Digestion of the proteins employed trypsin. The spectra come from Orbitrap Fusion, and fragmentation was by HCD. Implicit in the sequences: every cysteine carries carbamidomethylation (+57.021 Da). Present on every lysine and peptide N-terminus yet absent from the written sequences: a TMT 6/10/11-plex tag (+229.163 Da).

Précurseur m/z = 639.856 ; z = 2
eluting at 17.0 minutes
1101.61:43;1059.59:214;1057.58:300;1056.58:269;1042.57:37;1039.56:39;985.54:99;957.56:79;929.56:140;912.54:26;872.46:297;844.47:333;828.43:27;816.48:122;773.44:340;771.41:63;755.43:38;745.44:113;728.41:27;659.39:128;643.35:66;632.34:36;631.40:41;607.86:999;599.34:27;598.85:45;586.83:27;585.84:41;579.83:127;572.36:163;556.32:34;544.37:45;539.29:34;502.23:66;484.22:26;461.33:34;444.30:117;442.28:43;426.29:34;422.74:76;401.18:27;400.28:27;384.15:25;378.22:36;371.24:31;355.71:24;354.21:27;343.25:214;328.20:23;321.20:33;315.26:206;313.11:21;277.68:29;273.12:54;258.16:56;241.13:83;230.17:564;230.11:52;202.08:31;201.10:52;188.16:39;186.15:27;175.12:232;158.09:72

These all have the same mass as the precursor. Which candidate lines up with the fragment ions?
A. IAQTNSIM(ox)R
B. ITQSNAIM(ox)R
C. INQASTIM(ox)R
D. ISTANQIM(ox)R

B fits best. Matched fragment ions of the b and y series: 4 for A, 8 for B, 4 for C and 4 for D.

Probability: 99%
Peak annotations:
- y1-NH3, 158.09
- y1, 175.12
- whole tag, 230.17
- y2-CH4SO, 258.16
- int(SNA), 273.12
- a1, 315.26
- b1, 343.25
- y3-CH4SO, 371.24
- int(QSNA), 401.18
- b2-H2O, 426.29
- y4-CH4SO, 442.28
- b2, 444.30
- a3, 544.37
- y5-CH4SO, 556.32
- b3, 572.36
- prec-CH4SO++, 607.86
- a4, 631.40
- y6-CH4SO, 643.35
- b4, 659.39
- a5, 745.44
- b5-H2O, 755.43
- y7-CH4SO, 771.41
- b5, 773.44
- a6, 816.48
- b6, 844.47
- y8-CH4SO, 872.46
- a7, 929.56
- b7, 957.56